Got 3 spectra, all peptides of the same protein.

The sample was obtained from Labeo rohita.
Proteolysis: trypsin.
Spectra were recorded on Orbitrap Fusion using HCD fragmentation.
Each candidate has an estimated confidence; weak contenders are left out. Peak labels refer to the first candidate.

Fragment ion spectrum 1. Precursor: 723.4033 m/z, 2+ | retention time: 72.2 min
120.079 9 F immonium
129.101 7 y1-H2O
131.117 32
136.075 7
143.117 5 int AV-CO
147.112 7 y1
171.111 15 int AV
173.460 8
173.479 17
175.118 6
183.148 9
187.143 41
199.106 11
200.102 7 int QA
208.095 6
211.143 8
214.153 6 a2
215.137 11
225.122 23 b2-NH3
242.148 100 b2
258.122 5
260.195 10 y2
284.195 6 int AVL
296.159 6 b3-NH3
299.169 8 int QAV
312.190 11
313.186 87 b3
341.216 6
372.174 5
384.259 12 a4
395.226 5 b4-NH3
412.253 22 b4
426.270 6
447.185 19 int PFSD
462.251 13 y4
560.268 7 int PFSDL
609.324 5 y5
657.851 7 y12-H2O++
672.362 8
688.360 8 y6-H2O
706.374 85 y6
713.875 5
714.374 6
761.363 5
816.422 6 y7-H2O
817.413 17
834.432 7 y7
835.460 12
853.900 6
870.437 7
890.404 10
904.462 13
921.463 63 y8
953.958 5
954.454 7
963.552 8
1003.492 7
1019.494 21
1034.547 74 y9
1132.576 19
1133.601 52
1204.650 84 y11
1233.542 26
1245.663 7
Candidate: LQAVLSQPFSDLK [99%]
Probably mixed in: TPILDSAVEETLR (2+), giving y1 175.12, b2 199.11, b3 312.19, y9 1019.49, y10 1132.58, y11 1245.66

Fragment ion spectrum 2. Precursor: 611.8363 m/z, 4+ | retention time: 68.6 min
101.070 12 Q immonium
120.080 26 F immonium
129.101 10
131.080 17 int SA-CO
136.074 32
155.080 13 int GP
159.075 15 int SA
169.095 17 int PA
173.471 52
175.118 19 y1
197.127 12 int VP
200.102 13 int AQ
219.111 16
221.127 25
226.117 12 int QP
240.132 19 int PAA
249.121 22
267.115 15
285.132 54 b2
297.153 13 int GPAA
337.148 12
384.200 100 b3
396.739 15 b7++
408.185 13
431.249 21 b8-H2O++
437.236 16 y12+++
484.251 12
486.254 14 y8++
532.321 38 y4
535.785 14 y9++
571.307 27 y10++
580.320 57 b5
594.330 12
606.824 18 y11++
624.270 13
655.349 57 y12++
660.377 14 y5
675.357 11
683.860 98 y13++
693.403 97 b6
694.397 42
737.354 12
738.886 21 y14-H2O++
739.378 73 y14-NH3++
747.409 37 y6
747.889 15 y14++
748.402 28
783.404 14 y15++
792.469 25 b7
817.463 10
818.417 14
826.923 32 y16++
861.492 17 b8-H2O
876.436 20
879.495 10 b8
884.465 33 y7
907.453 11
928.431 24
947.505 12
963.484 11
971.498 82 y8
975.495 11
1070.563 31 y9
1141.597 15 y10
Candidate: FHVPVIVSAQGPAAVSHSQPFLR [99%]

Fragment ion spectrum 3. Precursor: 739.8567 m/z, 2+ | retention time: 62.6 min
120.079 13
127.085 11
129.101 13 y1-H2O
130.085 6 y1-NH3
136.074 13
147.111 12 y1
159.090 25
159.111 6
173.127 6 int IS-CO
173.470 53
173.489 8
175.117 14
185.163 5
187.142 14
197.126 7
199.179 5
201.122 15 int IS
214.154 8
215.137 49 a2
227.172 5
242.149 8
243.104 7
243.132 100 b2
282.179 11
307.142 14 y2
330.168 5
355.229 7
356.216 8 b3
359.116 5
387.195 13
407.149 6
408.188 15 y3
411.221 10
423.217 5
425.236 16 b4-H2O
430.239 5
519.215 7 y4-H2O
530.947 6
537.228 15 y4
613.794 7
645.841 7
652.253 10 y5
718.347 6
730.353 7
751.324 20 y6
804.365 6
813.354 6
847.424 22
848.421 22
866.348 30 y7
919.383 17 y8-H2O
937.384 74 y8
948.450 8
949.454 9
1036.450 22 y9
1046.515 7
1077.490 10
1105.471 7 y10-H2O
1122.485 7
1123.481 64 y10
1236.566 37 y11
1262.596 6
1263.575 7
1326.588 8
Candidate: LEISVADVDETC[Carbamidomethyl]K [99%]

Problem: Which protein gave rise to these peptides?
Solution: Dolichyl-diphosphooligosaccharide--protein glycosyltransferase subunit 2 (H4Q32_023586, A0ABQ8M8V6).

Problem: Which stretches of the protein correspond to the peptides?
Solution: LQAVLSQPFSDLK (36-48), LEISVADVDETCK (60-72), FHVPVIVSAQGPAAVSHSQPFLR (248-270).

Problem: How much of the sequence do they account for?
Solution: In residues: 49 of 620, or 8%.